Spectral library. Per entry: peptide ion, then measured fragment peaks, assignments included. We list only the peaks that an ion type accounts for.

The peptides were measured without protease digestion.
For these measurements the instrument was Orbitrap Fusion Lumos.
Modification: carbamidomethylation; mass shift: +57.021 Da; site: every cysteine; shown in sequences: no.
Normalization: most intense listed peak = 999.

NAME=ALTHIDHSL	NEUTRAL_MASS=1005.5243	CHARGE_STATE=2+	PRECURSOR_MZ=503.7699
1006.528 → 714 <p>
935.489 → 87 <y8>
917.478 → 71 <y8-H2O>
875.432 → 301 <b8>
857.422 → 145 <b8-H2O>
847.443 → 56 <a8>
822.409 → 999 <y7>
804.395 → 393 <y7-H2O>
788.406 → 458 <b7>
770.393 → 20 <b7-H2O>
760.410 → 460 <a7>
721.361 → 605 <y6>
703.353 → 196 <y6-H2O>
651.344 → 192 <b6>
633.332 → 35 <b6-H2O>
584.303 → 209 <y5>
566.293 → 94 <y5-H2O>
536.319 → 60 <b5>
508.322 → 24 <a5>
471.218 → 153 <y4>
467.223 → 59 <internal THID>
453.208 → 111 <y4-H2O>
423.235 → 65 <b4>
405.224 → 23 <b4-H2O>
395.239 → 52 <a4>
366.175 → 70 <internal HID>
356.192 → 92 <y3>
352.198 → 30 <internal LTH>
338.180 → 45 <y3-H2O>
286.174 → 44 <b3>
253.092 → 73 <internal DH>
239.113 → 103 <internal TH>
225.097 → 39 <internal HS>
219.133 → 198 <y2>
215.138 → 21 <internal LT>
211.118 → 21 <internal TH-CO>
201.123 → 51 <y2-H2O>
185.128 → 196 <b2>
157.133 → 386 <a2>
132.102 → 46 <y1>
110.071 → 202 <imm. H>
END
Reliability: secure, 99%

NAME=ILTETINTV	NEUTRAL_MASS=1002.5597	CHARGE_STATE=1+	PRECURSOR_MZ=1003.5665
767.430 → 40 <b7-H2O>
760.371 → 32 <y7-NH3>
759.386 → 30 <y7-H2O>
671.397 → 51 <b6>
653.386 → 158 <b6-H2O>
558.312 → 295 <b5>
540.302 → 925 <b5-H2O>
530.318 → 130 <a5>
530.280 → 62 <y5-NH3>
529.296 → 41 <y5-H2O>
458.224 → 33 <internal ETIN>
457.265 → 171 <b4>
445.228 → 431 <internal LTET>
439.254 → 252 <b4-H2O>
430.228 → 37 <internal TINT>
429.269 → 78 <a4>
429.233 → 81 <y4-NH3>
428.249 → 59 <y4-H2O>
344.180 → 185 <internal LTE>
333.176 → 78 <y3>
332.144 → 589 <internal TET>
329.181 → 240 <internal TIN>
328.222 → 333 <b3>
326.170 → 371 <internal LTE-H2O>
315.165 → 248 <y3-H2O>
314.134 → 999 <internal TET-H2O>
311.170 → 72 <internal TIN-H2O>
227.175 → 502 <b2>
219.134 → 55 <y2>
201.123 → 66 <y2-H2O>
199.180 → 341 <a2>
END
Reliability: secure, 99%

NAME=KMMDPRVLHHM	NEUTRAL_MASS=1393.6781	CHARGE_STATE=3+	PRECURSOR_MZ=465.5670
1266.585 → 55 <y10>
1135.546 → 45 <y9>
1108.568 → 55 <b9>
1080.577 → 19 <a9>
889.478 → 999 <y7>
740.429 → 214 <internal PRVLHH>
636.324 → 11 <y5>
603.370 → 780 <internal PRVLH>
506.208 → 298 <b4>
489.181 → 92 <b4-NH3>
488.198 → 22 <b4-H2O>
424.174 → 26 <y3>
391.182 → 13 <b3>
378.113 → 34 <internal MMD>
350.216 → 12 <internal VLH>
287.116 → 236 <y2>
275.124 → 14 <internal HH>
269.106 → 36 <y2-H2O>
263.089 → 16 <internal MM>
260.141 → 16 <b2>
254.160 → 32 <internal PR>
243.115 → 31 <b2-NH3>
242.131 → 12 <b2-H2O>
235.093 → 10 <internal MM-CO>
150.058 → 12 <y1>
110.071 → 350 <imm. H>
104.053 → 26 <imm. M>
101.107 → 12 <a1>
END
Reliability: secure, 99%

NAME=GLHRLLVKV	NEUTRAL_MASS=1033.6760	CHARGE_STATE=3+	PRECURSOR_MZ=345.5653
864.571 → 325 <y7>
789.509 → 127 <b7>
761.516 → 181 <a7>
690.438 → 318 <b6>
662.444 → 632 <a6>
577.354 → 413 <b5>
560.327 → 49 <b5-NH3>
549.359 → 37 <a5>
520.333 → 984 <internal LHRL>
482.342 → 43 <internal RLLV>
464.271 → 234 <b4>
447.244 → 61 <b4-NH3>
424.276 → 89 <y7-NH3²⁺>
407.250 → 92 <internal LHR>
336.718 → 24 <b6-H2O²⁺>
308.170 → 91 <b3>
290.160 → 50 <b3-H2O>
246.180 → 230 <y2>
232.640 → 114 <b4²⁺>
229.153 → 108 <y2-NH3>
171.112 → 56 <b2>
143.118 → 999 <a2>
118.086 → 163 <y1>
112.086 → 34 <imm. R-NH3>
110.071 → 223 <imm. H>
END
Reliability: secure, 99%